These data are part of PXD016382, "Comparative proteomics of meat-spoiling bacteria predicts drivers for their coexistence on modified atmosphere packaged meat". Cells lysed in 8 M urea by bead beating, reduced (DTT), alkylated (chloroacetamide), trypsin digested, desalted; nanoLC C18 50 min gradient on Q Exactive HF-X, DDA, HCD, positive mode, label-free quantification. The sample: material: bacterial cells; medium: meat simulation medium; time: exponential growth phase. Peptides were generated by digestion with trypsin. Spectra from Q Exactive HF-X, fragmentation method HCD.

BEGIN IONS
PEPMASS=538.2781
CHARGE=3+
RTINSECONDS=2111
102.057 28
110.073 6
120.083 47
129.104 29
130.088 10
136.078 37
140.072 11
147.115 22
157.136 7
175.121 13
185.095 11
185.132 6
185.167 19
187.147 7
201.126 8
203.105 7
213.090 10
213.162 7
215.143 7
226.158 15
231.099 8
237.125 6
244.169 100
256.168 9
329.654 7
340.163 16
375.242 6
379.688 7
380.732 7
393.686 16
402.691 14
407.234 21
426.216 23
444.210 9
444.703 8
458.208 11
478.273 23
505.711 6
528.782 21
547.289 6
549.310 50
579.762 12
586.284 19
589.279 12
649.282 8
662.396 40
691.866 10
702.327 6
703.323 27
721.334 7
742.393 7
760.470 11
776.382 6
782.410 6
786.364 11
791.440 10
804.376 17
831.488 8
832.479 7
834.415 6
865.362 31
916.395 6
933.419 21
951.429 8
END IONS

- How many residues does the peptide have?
  The peptide has 14 residues.

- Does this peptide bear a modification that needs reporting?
  No, none to report.

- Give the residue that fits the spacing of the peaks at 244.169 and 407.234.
  Gap of 163.065 observed, consistent with residue mass 163.063 for tyrosine (Y).

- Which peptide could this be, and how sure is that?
  1. ETGRYNTELAAYPK: almost certain

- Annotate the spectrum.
  147.115 = y1 | 244.169 = y2 | 407.234 = y3 | 478.273 = y4 | 549.310 = y5 | 662.396 = y6 | 791.440 = y7 | 691.866 = y12(2+) | 742.393 = y13(2+) | 231.099 = b2 | 721.334 = b6 | 951.429 = b8 | 129.104 = y1-18 | 130.088 = y1-17 | 226.158 = y2-18 | 213.090 = b2-18 | 426.216 = b4-18 | 589.279 = b5-18 | 703.323 = b6-18 | 804.376 = b7-18 | 402.691 = b7-18(2+) | 933.419 = b8-18 | 102.057 = a1 | 203.105 = a2 | 157.136 = internal LA-28 | 185.132 = internal LA | 256.168 = internal LAA | 136.078 = imm(Y)

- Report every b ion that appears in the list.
  b2, b6 and b8.